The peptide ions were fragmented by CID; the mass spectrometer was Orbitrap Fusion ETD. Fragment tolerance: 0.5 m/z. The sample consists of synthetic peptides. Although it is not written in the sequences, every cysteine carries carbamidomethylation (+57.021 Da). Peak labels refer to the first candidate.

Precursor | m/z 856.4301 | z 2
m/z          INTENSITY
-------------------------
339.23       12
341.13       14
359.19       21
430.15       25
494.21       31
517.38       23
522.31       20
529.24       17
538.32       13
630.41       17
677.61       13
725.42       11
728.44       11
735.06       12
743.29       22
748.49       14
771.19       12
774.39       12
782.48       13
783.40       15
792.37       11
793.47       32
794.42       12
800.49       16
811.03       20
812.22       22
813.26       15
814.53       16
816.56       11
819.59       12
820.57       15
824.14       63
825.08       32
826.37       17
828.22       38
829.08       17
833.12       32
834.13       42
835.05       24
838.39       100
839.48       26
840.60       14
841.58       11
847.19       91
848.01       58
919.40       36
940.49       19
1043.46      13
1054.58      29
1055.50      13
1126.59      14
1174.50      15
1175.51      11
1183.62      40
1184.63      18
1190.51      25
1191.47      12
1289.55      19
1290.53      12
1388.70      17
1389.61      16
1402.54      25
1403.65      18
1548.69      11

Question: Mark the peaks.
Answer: 517.38: y4 | 630.41: y5 +I | 793.47: y6 +Y | 940.49: y7 +F | 1054.58: y8 +N | 1183.62: y9 +E | 677.61: y11++ +AV | 359.19: b3 +[Gln->pyro-Glu]-QSC | 430.15: b4 +A | 529.24: b5 +V | 919.40: b8 +ENF | 783.40: b13++ | 341.13: b3-H2O | 1548.69: b13-NH3 | 847.19: parent-H2O++ | 794.42: y6 isotope | 1055.50: y8 isotope | 1184.63: y9 isotope

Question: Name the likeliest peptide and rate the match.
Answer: [Gln->pyro-Glu]-QSCAVENFYILTRK
Confidence: 0.99

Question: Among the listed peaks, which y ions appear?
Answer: y4, y5, y6, y7, y8, y9 and y11.

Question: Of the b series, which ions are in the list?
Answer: b3, b4, b5, b8 and b13.